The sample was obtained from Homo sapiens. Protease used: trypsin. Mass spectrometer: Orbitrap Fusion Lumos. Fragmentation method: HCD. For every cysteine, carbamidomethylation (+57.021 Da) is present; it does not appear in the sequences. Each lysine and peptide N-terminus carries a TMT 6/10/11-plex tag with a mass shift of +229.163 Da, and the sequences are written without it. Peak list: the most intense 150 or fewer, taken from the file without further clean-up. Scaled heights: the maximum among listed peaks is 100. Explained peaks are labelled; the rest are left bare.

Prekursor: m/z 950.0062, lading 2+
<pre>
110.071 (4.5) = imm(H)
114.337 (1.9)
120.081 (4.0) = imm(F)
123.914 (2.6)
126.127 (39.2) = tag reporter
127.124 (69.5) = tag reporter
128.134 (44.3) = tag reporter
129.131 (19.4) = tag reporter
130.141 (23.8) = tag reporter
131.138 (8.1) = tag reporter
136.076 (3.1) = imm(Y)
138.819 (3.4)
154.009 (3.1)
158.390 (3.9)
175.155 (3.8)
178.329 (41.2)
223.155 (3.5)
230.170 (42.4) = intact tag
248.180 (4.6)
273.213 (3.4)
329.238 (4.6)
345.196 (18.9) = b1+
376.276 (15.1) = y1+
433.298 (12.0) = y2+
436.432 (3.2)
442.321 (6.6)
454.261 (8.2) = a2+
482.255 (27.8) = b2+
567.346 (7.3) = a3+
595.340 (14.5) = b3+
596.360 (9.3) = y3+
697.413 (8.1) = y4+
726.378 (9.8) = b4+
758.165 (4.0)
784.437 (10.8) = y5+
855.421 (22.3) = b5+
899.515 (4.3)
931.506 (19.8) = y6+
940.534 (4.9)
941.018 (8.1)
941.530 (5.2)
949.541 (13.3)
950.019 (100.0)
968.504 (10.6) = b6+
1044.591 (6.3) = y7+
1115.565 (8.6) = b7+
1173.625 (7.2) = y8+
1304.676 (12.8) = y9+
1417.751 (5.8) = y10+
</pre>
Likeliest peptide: DHIMEIFSTYGK
Match confidence: 99%
PTMs: only the fixed ones; Calculated mass: 1898.0014 Da; Share of listed intensity explained: 69%; Bond coverage: 11 of 11; From protein: RNA-binding protein with serine-rich domain 1 (RNPS1, Q15287); Position in protein: 175-186; Stretches of unproven order: none